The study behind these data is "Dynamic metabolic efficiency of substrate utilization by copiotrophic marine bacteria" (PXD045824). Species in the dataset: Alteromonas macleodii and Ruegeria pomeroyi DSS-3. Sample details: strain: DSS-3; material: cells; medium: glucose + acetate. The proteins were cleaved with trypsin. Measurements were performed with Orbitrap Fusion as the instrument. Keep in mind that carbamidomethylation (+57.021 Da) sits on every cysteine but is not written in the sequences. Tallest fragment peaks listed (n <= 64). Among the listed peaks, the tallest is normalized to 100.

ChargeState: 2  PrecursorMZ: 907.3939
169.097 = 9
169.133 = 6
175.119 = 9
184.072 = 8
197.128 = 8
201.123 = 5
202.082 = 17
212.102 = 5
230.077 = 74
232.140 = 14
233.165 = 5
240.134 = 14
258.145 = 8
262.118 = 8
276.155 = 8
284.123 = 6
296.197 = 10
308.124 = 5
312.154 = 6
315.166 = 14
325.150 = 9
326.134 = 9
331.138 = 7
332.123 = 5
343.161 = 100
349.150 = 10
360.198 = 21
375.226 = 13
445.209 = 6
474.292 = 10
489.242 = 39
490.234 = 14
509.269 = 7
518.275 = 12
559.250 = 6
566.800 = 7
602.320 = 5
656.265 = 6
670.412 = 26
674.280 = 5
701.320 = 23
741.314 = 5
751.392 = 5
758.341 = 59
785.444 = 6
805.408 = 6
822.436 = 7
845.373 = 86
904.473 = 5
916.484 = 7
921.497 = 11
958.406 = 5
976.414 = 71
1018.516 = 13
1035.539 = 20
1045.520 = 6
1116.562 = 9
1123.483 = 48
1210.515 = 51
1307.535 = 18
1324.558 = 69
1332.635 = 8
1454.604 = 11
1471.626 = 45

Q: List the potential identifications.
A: NDLFNSFMSGPDEQGR
Assignment confidence: confident, 99%

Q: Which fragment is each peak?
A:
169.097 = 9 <?>
169.133 = 6 <?>
175.119 = 9 <y1>
184.072 = 8 <?>
197.128 = 8 <?>
201.123 = 5 <?>
202.082 = 17 <a2>
212.102 = 5 <?>
230.077 = 74 <b2>
232.140 = 14 <y2>
233.165 = 5 <?>
240.134 = 14 <?>
258.145 = 8 <?>
262.118 = 8 <FN internal>
276.155 = 8 <?>
284.123 = 6 <?>
296.197 = 10 <?>
308.124 = 5 <?>
312.154 = 6 <?>
315.166 = 14 <a3>
325.150 = 9 <b3-H2O>
326.134 = 9 <b3-NH3>
331.138 = 7 <FNS-H2O internal>
332.123 = 5 <?>
343.161 = 100 <b3>
349.150 = 10 <FNS internal>
360.198 = 21 <y3>
375.226 = 13 <?>
445.209 = 6 <?>
474.292 = 10 <?>
489.242 = 39 <y4>
490.234 = 14 <b4>
509.269 = 7 <?>
518.275 = 12 <?>
559.250 = 6 <?>
566.800 = 7 <?>
602.320 = 5 <?>
656.265 = 6 <?>
670.412 = 26 <?>
674.280 = 5 <b6-NH3>
701.320 = 23 <y6>
741.314 = 5 <y7-NH3>
751.392 = 5 <?>
758.341 = 59 <y7>
785.444 = 6 <?>
805.408 = 6 <?>
822.436 = 7 <?>
845.373 = 86 <y8>
904.473 = 5 <?>
916.484 = 7 <?>
921.497 = 11 <?>
958.406 = 5 <y9-H2O>
976.414 = 71 <y9>
1018.516 = 13 <?>
1035.539 = 20 <?>
1045.520 = 6 <?>
1116.562 = 9 <?>
1123.483 = 48 <y10>
1210.515 = 51 <b11>
1307.535 = 18 <b12-H2O>
1324.558 = 69 <y12>
1332.635 = 8 <?>
1454.604 = 11 <?>
1471.626 = 45 <y13>

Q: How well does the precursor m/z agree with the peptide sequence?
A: Calculated m/z: 907.3941; error: -0.3 ppm.